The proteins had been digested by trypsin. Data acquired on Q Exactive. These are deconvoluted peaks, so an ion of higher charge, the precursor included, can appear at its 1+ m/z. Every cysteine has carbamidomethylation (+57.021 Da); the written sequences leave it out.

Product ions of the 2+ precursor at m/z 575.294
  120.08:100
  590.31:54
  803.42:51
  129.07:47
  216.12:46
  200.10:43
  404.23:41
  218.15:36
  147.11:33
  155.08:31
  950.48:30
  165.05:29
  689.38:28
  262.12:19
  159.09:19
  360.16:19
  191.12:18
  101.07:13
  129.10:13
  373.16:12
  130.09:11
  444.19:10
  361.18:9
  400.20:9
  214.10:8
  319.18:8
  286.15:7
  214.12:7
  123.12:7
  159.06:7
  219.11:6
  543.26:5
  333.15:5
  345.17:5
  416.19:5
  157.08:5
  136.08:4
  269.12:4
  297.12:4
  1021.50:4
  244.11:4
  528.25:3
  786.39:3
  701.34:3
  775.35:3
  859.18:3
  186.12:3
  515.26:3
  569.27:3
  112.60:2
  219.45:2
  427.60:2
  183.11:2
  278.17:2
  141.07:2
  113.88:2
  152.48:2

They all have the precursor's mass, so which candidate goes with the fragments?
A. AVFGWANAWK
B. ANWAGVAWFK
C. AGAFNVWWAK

Choice C (AGAFNVWWAK). The counts of b and y ions that match are 2 for A, 1 for B and 9 for C.

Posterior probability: 0.99
What each peak is: a2 (101.07); Imm-F (120.08); b2 (129.07); y1-H2O (129.10); y1-NH3 (130.09); y1 (147.11); Imm-W (159.09); internal-NV-CO (186.12); internal-AF-CO (191.12); b3 (200.10); internal-NV (214.12); y2 (218.15); internal-AF (219.11); internal-FN (262.12); internal-VW (286.15); internal-AFN (333.15); internal-WW-CO (345.17); internal-FNV (361.18); internal-WW (373.16); internal-NVW (400.20); y3 (404.23); b5-NH3 (444.19); b6-NH3 (543.26); y4 (590.31); y5 (689.38); y6-NH3 (786.39); y6 (803.42); y7 (950.48)